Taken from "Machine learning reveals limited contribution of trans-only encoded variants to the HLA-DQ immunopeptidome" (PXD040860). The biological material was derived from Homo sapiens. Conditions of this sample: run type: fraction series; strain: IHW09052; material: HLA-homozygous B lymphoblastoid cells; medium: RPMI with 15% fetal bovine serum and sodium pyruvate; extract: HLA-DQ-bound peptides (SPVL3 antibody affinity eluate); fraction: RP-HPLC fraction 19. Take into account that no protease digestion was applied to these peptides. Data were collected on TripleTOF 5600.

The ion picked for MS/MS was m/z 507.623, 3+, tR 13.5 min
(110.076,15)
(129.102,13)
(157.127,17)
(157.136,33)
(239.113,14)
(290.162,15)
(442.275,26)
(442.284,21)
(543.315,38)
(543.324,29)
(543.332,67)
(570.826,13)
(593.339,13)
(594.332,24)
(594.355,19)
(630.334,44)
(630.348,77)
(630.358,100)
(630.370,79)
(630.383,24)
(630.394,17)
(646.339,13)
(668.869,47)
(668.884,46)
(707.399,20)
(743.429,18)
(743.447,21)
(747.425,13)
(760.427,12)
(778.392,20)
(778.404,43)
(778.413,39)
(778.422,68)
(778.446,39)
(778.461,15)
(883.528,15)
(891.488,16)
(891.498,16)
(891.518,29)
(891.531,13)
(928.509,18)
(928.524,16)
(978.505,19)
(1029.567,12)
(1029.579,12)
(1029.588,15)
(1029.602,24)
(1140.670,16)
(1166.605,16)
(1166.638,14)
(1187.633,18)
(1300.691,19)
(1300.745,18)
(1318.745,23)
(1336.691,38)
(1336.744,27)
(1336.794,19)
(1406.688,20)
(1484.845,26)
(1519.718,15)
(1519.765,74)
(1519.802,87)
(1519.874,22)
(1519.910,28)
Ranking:
1. AIGLHTGQISTARPV, probability 0.99
Molecular formula: C66H113N21O20; Monoisotopic mass: 1519.8471 Da; Explained intensity: 25%; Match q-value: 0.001; Protein: Protocadherin gamma-C3 (PCDHGC3, Q9UN70); Protein positions: 620-634; Organism: Homo sapiens; Precursor neutral mass: 1519.847 Da; Order taken from the database: A1-I2, G3-L4, G7-Q8, A12-V15
Peak labels: a2 = 157.136, y4 = 442.275, y5 = 543.324, b6 = 593.339, y6 = 630.358, y13++ = 668.869, y7 = 743.447, b8 = 778.422, b9 = 891.498, y9 = 928.524, y10 = 1029.567, y11 = 1166.638, y13-H2O = 1318.745, y13 = 1336.744